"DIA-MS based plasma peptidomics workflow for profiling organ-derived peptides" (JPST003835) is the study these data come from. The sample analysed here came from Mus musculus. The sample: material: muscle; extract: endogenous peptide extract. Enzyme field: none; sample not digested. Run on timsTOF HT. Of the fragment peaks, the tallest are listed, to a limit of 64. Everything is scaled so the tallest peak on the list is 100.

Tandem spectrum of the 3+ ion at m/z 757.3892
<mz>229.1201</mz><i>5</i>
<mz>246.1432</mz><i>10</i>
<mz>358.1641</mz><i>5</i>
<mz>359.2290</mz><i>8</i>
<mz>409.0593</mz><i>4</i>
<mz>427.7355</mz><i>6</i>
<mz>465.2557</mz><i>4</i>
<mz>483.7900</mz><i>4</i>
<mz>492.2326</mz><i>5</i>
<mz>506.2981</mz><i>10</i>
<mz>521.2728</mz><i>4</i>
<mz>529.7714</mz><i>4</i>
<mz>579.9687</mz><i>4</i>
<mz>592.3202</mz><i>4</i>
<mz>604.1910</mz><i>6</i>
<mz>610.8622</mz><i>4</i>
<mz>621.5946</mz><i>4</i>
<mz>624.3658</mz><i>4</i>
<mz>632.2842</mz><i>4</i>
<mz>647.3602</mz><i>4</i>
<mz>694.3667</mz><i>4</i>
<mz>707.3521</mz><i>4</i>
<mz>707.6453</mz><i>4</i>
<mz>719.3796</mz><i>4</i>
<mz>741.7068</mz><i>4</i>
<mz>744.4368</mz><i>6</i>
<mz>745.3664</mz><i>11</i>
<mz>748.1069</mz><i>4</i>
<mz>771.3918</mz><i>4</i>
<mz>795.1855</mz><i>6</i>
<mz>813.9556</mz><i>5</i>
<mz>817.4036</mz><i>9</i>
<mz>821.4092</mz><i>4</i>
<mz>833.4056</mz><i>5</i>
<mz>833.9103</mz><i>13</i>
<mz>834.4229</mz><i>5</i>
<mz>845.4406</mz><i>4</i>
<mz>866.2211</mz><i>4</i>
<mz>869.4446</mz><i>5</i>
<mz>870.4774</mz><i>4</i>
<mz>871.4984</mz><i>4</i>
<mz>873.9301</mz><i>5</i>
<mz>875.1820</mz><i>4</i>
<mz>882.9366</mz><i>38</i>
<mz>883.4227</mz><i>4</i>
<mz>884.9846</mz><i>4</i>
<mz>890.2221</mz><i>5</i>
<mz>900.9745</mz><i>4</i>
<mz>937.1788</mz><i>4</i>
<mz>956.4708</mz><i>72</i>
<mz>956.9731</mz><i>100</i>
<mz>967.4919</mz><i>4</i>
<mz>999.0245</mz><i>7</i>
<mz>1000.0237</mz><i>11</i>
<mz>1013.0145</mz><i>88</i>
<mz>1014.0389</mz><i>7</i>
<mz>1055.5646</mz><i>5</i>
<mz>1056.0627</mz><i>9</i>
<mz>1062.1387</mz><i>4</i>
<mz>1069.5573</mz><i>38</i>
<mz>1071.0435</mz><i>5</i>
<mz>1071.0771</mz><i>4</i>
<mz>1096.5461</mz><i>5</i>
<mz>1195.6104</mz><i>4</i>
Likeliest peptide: SHPFYLALEDGGLAHGVFLLN
Confidence: near certain
Could also be: none
Modifications: none; Molecular formula: C107H156N26O29; Calculated mass: 2269.1532 Da; Precursor error: -3.2 ppm; Cleavages seen: 9 of 20; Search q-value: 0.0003; Protein match: Lysosomal alpha-glucosidase (Gaa, P70699); Protein positions: 294-314
Peak annotations: 229.1201 y2-NH3, 246.1432 y2, 359.2290 y3, 506.2981 y4, 521.2728 int(PFYL), 529.7714 b9^2, 632.2842 b5, 719.3796 y14-NH3^2, 745.3664 b6, 833.4056 b16^2, 870.4774 y8, 873.9301 b17-H2O^2, 882.9366 b17^2, 956.4708 b18^2, 956.9731 b18^2 13C, 1013.0145 b19^2, 1069.5573 b20^2, 1195.6104 y12-NH3